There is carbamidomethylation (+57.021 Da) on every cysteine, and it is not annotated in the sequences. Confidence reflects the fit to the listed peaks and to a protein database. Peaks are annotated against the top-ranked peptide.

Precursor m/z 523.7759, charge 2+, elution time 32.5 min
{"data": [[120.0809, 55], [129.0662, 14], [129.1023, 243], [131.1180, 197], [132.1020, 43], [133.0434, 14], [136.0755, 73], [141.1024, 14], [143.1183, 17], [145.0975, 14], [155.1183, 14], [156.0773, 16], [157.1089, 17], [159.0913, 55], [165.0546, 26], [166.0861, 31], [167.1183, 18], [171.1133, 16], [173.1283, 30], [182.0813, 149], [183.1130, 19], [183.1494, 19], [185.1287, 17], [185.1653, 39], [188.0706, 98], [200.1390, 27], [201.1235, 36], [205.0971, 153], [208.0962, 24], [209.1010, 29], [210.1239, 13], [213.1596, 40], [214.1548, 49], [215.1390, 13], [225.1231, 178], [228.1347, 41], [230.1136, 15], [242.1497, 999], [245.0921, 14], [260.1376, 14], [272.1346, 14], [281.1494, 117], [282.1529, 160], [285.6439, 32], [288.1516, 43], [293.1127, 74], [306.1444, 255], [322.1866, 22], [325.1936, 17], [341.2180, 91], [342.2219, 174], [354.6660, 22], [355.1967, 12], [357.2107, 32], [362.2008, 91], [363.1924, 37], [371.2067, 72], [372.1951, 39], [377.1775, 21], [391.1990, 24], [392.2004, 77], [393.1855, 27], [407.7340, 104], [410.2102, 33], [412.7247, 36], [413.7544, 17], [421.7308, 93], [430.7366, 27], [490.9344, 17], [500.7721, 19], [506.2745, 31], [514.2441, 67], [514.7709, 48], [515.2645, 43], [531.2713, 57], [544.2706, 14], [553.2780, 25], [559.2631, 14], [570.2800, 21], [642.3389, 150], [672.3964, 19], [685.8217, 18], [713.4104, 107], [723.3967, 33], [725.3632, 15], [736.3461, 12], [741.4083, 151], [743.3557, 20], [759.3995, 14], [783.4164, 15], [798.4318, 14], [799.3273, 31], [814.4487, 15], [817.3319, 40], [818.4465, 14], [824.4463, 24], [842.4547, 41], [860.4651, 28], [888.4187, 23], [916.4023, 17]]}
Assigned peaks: y1 at 205.0971, y2 at 306.1444, y6 at 759.3995, b2 at 288.1516, b4 at 514.2441, b5 at 642.3389, b6 at 741.4083, b6^2 at 371.2067, b7 at 842.4547, b7^2 at 421.7308, b6-H2O at 723.3967, b6-H2O^2 at 362.2008, b7-H2O at 824.4463, b7-H2O^2 at 412.7247, a3 at 357.2107, a6 at 713.4104, parent-H2O^2 at 514.7709, parent-NH3^2 at 515.2645, int(PEK) at 355.1967, Imm-W at 159.0913
Proposed peptide: RMPEKVTW (confidence 99%)
Formula: C47H75N13O12S; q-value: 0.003; Protein match: Large ribosomal subunit protein eL19 (RPL19, P84098); Location: 88-95; Taxon: Homo sapiens; Specificity: one end was not made by the enzyme; Residues whose order the peaks leave open: R1-M2, P3-E4

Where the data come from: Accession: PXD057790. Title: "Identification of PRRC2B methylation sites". This sample is of Homo sapiens origin. The study asks whether arginines in the RG-rich regions of the human RNA-binding protein PRRC2B are methylated. HA-tagged PRRC2B was immunoprecipitated from transfected HEK 293T cells, digested with chymotrypsin and analysed by LC-MS/MS to map methylated arginines. Sample conditions: strain: HEK 293T; extract: chymotrypsin digest. Cleaved with chymotrypsin. Mass spectrometer Q Exactive, fragmentation HCD.